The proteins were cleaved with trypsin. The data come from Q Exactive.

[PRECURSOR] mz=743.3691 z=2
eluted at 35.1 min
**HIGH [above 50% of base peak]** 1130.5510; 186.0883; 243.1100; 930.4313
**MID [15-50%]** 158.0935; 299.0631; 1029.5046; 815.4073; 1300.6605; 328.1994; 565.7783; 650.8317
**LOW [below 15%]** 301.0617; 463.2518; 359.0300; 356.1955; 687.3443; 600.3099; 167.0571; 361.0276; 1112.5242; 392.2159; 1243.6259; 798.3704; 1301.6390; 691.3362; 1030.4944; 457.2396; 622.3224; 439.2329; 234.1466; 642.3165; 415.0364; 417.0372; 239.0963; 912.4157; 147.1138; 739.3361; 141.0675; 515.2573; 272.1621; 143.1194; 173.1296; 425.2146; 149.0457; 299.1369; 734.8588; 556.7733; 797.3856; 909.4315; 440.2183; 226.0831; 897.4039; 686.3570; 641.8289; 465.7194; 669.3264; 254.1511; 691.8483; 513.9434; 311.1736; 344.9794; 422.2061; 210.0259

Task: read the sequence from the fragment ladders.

The precursor has m/z 743.3691 and charge 2+, which gives a neutral mass of 1484.724 Da.

The y series is read from the C-terminus and starts from water plus a proton (19.018):
y1 147.1138: +128.0960 = K
y2 234.1466: +87.0328 = S
y4 392.2159: +158.0693 = a gap (could be A + S, or G + T, in either order)
y5 463.2518: +71.0359 = A
y6 600.3099: +137.0581 = H
y7 687.3443: +87.0344 = S
y8 815.4073: +128.0630 = Q
y9 930.4313: +115.0240 = D
y10 1029.5046: +99.0733 = V
y11 1130.5510: +101.0464 = T
y12 1243.6259: +113.0749 = L/I
y13 1300.6605: +57.0346 = G
From the final y ion to the full peptide (MH+): 185.07 = a gap (could be A + N, or G + Q, in either order)

Here is the b series, read from the N-terminus and starting from a proton (1.007):
b2 186.0883: +185.0810 = a gap (could be A + N, or G + Q, in either order)
b3 243.1100: +57.0217 = G
b4 356.1955: +113.0855 = L/I
b5 457.2396: +101.0441 = T

These steps get as far as {185.0810}GLTVDQSHA{158.0693}SK, leaving the gaps open. Mass does not tell L from I, so L stands for either.

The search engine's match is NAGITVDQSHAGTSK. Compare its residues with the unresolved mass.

NA weighs 185.080, for the gap of 185.0810.
GT weighs 158.069, for the gap of 158.0693.
The whole peptide comes to 1484.722 Da, against 1484.724 measured.

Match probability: 0.99
Peak assignments: y1 = 147.1138, a2 = 158.0935, b2 = 186.0883, b3-NH3 = 226.0831, y2 = 234.1466, b3 = 243.1100, internal GIT-H2O = 254.1511, internal GIT = 272.1621, a4 = 328.1994, b4 = 356.1955, y4 = 392.2159, b5-H2O = 439.2329, b5-NH3 = 440.2183, b5 = 457.2396, y5 = 463.2518, y9++ = 465.7194, y10++ = 515.2573, y11-H2O++ = 556.7733, y11++ = 565.7783, y6 = 600.3099, y12++ = 622.3224, y13-H2O++ = 641.8289, y13-NH3++ = 642.3165, y13++ = 650.8317, y7-H2O = 669.3264, y14++ = 686.3570, y7 = 687.3443, precursor-NH3++ = 734.8588, y8-H2O = 797.3856, y8-NH3 = 798.3704, y8 = 815.4073, y9-H2O = 912.4157, y9 = 930.4313, y10 = 1029.5046, y11-H2O = 1112.5242, y11 = 1130.5510, y12 = 1243.6259, y13 = 1300.6605